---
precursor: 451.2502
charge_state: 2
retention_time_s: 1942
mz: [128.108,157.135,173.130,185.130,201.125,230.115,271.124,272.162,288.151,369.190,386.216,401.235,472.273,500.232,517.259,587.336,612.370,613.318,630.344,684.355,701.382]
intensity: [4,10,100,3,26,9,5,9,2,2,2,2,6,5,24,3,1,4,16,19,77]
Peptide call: SIAIMRPN
Probability: 99%
Close rivals: nothing close
Calculated mass: 900.4851 Da; Precursor error: +0.8 ppm; Intensity explained: 96%; Cleavages seen: 5 of 7; Peptide ends: one end was not made by the enzyme
Fragment ions: {"int IA-28": 157.14, "a2": 173.13, "int IA": 185.13, "b2": 201.13, "y2": 230.12, "b3": 272.16, "int MR": 288.15, "y3-17": 369.19, "y3": 386.22, "int IMR": 401.24, "int AIMR": 472.27, "y4-17": 500.23, "y4": 517.26, "y5-17": 613.32, "y5": 630.34, "y6-17": 684.36, "y6": 701.38}

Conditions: The digesting enzyme was trypsin. Which instrument and fragmentation? Orbitrap Exploris 480 and HCD.